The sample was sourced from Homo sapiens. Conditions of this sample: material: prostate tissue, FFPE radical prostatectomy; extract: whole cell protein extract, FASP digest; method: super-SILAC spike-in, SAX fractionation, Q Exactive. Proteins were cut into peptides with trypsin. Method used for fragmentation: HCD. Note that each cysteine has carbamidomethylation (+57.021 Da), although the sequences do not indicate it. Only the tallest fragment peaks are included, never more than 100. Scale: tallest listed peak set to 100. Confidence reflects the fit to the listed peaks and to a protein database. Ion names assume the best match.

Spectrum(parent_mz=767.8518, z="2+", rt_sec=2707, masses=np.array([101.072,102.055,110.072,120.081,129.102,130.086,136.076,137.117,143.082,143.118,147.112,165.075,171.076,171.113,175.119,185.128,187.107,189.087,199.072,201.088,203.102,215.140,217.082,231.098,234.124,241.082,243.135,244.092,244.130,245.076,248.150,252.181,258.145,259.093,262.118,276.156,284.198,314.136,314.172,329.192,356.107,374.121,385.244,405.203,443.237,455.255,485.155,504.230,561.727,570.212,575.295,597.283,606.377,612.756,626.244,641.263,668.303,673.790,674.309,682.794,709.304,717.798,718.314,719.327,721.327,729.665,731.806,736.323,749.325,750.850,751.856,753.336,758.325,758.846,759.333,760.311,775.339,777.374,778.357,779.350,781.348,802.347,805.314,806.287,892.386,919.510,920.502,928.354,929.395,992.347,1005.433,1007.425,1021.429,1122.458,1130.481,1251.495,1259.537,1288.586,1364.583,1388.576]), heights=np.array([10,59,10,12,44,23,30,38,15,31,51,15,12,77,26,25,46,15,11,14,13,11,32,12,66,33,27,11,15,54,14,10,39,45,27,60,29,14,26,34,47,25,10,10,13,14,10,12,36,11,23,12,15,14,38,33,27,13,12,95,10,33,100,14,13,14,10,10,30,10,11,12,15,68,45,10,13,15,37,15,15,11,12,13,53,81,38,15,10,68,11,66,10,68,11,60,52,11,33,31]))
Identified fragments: 147.112 y1 +K, 276.156 y2 +E, 405.203 y3 +E, 777.374 y6 +RSE, 892.386 y7 +D, 1007.425 y8 +D, 1122.458 y9 +N[Deamidated], 561.727 y9++, 1251.495 y10 +E, 626.244 y10++, 1364.583 y11 +L, 682.794 y11++, 718.314 y12++ +A, 171.113 b2 +VA, 284.198 b3 +L, 758.325 b7, 1130.481 b10 +RSE, 1259.537 b11 +E, 1388.576 b12 +E, 129.102 y1-H2O, 130.086 y1-NH3, 258.145 y2-H2O, 673.790 y11-H2O++, 709.304 y12-H2O++, 143.118 a2, 758.846 prec-H2O++, 759.333 prec-NH3++, 185.128 int. AL, 189.087 int. SE-CO, 199.072 int. SE-H2O, 215.140 int. LE-CO, 217.082 int. SE, 231.098 int. EE-CO, 241.082 int. EE-H2O, 243.135 int. LE, 245.076 int. EN[Deamidated], 259.093 int. EE, 314.172 int. ALE, 102.055 immonium E
Potential peptides:
1. VALEN[Deamidated]DDRSEEEK - 99%
Mods: deamidation on N5 | Formula: C61H99N17O29 | Precursor mass error: +6.2 ppm | Matched intensity: 55% | From protein: Ataxin-2 (ATXN2, Q99700) | Taxon: Homo sapiens | Neutral mass: 1533.689 Da | Order not shown by the fragments: R8-E10